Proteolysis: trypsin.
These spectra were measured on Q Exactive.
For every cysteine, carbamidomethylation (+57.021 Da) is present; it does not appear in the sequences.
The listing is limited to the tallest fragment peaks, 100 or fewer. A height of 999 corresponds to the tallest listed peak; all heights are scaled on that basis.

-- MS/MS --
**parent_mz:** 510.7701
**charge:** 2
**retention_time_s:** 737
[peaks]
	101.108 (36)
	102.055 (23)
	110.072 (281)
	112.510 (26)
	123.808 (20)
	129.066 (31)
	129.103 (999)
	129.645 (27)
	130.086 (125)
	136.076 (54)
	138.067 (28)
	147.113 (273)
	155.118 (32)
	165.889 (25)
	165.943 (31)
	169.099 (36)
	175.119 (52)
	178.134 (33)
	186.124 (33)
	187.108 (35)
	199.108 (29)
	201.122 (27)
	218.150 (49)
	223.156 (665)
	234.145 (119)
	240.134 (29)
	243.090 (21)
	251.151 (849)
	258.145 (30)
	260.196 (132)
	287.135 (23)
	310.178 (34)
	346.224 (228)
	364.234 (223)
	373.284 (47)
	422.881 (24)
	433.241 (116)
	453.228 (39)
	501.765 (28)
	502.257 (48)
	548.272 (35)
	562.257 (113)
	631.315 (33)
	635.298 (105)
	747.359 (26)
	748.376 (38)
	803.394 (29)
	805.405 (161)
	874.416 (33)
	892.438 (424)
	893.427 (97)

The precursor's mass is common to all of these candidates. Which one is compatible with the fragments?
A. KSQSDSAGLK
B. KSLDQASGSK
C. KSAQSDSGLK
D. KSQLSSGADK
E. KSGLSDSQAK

The answer is E.

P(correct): 0.99
Interpreted peaks: 101.108 a1; 129.103 y1-H2O; 130.086 y1-NH3; 147.113 y1; 199.108 b2-NH3; 201.122 y2-NH3; 218.150 y2; 240.134 int(SGL-H2O); 258.145 int(SGL); 287.135 int(SQA); 433.241 y4; 501.765 p-H2O 2+; 502.257 p-NH3 2+; 548.272 y5; 635.298 y6; 748.376 y7; 803.394 b8; 805.405 y8; 874.416 b9; 892.438 y9